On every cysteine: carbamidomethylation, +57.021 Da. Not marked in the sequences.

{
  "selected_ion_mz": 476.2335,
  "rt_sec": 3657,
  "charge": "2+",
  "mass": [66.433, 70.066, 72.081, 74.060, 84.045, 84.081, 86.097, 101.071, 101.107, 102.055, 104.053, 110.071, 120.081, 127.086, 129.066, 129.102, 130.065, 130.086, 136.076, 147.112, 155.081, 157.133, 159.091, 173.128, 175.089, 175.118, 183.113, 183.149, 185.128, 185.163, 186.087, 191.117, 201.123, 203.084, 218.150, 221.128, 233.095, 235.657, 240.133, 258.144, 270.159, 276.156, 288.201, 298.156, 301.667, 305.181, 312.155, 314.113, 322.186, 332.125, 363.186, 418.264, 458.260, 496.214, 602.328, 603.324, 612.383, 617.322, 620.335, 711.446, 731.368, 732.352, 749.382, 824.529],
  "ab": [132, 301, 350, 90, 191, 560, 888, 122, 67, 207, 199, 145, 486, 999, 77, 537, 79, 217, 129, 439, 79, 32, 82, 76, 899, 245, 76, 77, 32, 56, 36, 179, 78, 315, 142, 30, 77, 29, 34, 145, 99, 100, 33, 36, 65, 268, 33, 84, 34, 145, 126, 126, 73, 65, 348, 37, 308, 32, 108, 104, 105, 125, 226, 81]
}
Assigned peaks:
147.112: y1 +K
218.150: y2 +A
305.181: y3 +S
418.264: y4 +I
620.335: y5 +W[+15.9949]
749.382: y6 +E
203.084: b2 +AM
332.125: b3 +E
129.102: y1-H2O
130.086: y1-NH3
201.123: y2-NH3
602.328: y5-H2O
301.667: y5-H2O++
731.368: y6-H2O
732.352: y6-NH3
314.113: b3-H2O
175.089: a2
84.045: Imm-E-H2O
84.081: Imm-K-NH3
86.097: Imm-L/I
101.107: Imm-K
102.055: Imm-E
104.053: Imm-M
159.091: Imm-W
Candidate peptides:
1. AMEW[+15.9949]ISAK (prob. 0.90)
Formula: C42H66N10O13S; Precursor error: -0.7 ppm; Intensity explained: 55%; Taxon: Mus musculus

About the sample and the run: The sample analysed here came from Mus musculus. Recorded for this sample: strain: Pkd1 flox/flox; Pax8rtTA; TetOCre; material: primary kidney cell culture; extract: anti-Anks3 immunoprecipitate, 75 kDa gel band. The peptides come from proteins digested with trypsin. Run on Q Exactive Plus.